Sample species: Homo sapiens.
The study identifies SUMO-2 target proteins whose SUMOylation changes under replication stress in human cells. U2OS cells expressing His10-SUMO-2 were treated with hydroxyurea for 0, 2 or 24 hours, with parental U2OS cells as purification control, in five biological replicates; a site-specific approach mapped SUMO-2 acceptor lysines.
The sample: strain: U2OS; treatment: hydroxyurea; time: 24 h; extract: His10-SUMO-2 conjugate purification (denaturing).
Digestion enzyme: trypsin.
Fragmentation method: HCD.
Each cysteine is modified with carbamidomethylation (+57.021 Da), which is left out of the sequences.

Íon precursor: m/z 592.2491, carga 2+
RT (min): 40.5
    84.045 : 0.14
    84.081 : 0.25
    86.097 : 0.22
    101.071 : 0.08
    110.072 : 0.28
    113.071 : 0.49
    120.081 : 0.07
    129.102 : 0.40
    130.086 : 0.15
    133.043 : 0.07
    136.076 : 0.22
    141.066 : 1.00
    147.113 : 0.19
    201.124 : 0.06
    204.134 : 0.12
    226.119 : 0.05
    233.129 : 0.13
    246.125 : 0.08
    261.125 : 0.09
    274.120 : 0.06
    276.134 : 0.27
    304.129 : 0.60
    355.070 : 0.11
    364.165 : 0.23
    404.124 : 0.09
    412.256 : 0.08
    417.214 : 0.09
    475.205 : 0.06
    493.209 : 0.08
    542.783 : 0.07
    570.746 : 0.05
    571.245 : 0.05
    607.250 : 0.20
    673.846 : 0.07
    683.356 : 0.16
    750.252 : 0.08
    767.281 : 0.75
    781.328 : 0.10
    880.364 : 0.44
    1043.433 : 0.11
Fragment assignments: 147.113: y1 +K; 204.134: y2 +G; 364.165: y3 +C; 493.209: y4 +E; 607.250: y5 +N; 767.281: y6 +C; 880.364: y7 +I; 1043.433: y8 +Y; 141.066: b1 +(+43.01)-P; 304.129: b2 +Y; 417.214: b3 +I; 129.102: y1-H2O; 130.086: y1-NH3; 750.252: y6-NH3; 113.071: a1; 276.134: a2; 274.120: int. IC; 404.124: int. CNE; 84.045: Imm-E-H2O; 84.081: Imm-K-NH3; 86.097: Imm-L/I; 133.043: Imm-C(cam); 136.076: Imm-Y
Peptide call: (+43.01)-PYICNECGK 80%; or (+43.01)-PYLCNECGK 15%
Mass alone cannot separate the I and L versions.
Precursor neutral mass: 1182.484 Da